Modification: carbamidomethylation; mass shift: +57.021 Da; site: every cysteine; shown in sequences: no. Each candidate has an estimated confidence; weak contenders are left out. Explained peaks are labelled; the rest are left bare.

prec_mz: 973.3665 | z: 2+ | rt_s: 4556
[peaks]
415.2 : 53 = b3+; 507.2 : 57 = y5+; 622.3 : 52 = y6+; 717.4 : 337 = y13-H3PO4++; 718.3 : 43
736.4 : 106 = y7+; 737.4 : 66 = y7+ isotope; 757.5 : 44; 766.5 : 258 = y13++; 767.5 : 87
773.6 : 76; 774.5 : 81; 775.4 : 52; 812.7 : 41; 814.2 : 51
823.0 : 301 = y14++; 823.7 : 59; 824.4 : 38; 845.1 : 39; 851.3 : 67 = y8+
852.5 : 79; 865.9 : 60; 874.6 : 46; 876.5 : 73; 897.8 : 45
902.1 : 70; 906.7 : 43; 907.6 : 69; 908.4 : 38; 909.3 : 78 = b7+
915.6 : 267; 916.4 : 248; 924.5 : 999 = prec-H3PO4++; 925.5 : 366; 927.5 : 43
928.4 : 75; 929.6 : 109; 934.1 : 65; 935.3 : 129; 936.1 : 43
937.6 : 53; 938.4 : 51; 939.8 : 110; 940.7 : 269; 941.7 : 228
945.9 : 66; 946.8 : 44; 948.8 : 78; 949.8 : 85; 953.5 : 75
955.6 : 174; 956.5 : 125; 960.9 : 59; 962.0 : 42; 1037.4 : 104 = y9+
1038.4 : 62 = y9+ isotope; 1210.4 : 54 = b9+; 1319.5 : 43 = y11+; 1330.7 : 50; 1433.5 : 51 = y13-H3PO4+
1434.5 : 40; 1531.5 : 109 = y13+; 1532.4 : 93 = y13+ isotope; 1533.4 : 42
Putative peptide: WDLPDS[+79.9663]DWDNDSSSAR (99%)
Molecular formula: C78H109N22O35P
Calculated monoisotopic mass: 1944.7163 Da
Precursor mass error: +1.1 ppm
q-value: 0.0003
Source protein: Spectrin beta chain (Sptbn2, Q68FG2)
Measured neutral mass: 1944.718 Da

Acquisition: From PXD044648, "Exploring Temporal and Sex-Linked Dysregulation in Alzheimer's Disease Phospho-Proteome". The sample originates from Mus musculus. Proteins were cut into peptides with trypsin. Instrument: LTQ Orbitrap Elite, CID. Expect fragment mass errors of up to 0.5 m/z.